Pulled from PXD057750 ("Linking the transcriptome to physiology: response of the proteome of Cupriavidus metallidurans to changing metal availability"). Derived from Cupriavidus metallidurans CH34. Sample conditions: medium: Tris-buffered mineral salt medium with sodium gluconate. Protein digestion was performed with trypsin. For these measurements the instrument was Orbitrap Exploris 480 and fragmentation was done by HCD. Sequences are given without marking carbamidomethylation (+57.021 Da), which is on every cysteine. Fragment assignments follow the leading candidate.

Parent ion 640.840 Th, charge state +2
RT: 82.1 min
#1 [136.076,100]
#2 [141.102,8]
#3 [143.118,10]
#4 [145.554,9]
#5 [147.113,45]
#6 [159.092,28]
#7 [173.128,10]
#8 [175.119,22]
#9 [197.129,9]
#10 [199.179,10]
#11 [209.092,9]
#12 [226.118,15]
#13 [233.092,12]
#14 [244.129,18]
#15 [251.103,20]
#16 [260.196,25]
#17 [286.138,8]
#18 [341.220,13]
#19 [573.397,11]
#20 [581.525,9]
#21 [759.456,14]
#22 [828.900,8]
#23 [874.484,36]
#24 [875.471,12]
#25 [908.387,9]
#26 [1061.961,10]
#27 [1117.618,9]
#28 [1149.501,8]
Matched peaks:
y1	147.113
y2	260.196
y5	573.397
y7	759.456
y8	874.484
y10	1117.618
b8	908.387
a2	251.103
internal-DK	244.129
Y immonium	136.076
Candidate sequences:
* YDKDADLSLIK, high
PTMs: none; Molecular formula: C57H93N13O20; Share of listed intensity explained: 58%; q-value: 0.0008; Species: Cupriavidus metallidurans; Observed mass: 1279.665 Da; Cleavage: one end was not made by the enzyme; Stretches of unproven order: D2-K3, A5-D6, L7-S8